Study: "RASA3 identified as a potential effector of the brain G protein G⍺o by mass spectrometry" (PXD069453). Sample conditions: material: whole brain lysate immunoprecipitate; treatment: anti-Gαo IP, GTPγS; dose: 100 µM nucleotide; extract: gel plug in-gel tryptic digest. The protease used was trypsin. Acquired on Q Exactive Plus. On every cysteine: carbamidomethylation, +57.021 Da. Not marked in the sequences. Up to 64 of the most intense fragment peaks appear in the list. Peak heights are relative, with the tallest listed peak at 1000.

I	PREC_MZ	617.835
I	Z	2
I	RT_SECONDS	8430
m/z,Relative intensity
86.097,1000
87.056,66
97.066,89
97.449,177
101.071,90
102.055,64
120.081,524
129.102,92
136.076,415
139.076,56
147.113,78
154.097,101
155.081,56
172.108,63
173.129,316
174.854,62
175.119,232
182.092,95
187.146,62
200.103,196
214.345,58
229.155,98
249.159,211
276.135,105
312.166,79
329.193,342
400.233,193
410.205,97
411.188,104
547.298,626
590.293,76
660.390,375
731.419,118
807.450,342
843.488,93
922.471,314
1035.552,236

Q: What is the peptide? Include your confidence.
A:
1. QALDFIFAPGR [0.99]

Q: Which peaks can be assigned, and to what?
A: 86.097 L/I immonium, 101.071 a1+, 120.081 F immonium, 155.081 internal PG, 172.108 a2+, 175.119 y1+, 182.092 b2-H2O+, 200.103 b2+, 312.166 y3-NH3+, 329.193 y3+, 400.233 y4+, 410.205 b4-H2O+, 411.188 b4-NH3+, 547.298 y5+, 660.390 y6+, 807.450 y7+, 922.471 y8+, 1035.552 y9+

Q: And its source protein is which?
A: Aspartate beta-hydroxylase domain-containing protein 2 (Asphd2, Q80VP9), residues 333 to 343.